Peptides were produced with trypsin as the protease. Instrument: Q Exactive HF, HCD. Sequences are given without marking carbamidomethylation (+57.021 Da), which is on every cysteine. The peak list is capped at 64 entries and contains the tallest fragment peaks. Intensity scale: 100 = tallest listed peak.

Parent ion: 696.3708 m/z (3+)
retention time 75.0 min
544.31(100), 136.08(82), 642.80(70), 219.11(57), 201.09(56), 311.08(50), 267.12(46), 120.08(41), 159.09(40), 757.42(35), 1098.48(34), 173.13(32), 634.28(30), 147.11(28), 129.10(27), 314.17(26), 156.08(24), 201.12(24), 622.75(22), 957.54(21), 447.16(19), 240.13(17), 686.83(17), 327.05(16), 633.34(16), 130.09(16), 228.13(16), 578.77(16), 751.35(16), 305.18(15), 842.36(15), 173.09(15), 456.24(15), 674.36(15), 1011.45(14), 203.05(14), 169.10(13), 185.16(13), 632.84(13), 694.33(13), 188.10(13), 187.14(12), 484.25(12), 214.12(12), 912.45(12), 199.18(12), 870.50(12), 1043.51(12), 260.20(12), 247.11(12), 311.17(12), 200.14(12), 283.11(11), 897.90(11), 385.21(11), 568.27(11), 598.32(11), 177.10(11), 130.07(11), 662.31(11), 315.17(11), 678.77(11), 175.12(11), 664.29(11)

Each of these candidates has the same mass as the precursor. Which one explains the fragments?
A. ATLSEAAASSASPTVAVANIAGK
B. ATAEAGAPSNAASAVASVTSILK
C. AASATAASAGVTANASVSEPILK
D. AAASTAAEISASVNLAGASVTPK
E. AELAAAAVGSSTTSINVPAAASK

E, i.e. AELAAAAVGSSTTSINVPAAASK. b and y ion matches: 2 for A, 4 for B, 3 for C, 3 for D and 11 for E.

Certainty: 0.99
Fragment assignments: 129.10 y1-H2O; 130.09 y1-NH3; 147.11 y1; 173.09 a2; 201.09 b2; 214.12 internal-AAA; 228.13 internal-AVG; 240.13 internal-PAA; 305.18 y3; 311.17 internal-NVP; 314.17 b3; 315.17 internal-SIN; 385.21 b4; 456.24 b5; 544.31 y6; 598.32 b7; 757.42 y8; 870.50 y9; 957.54 y10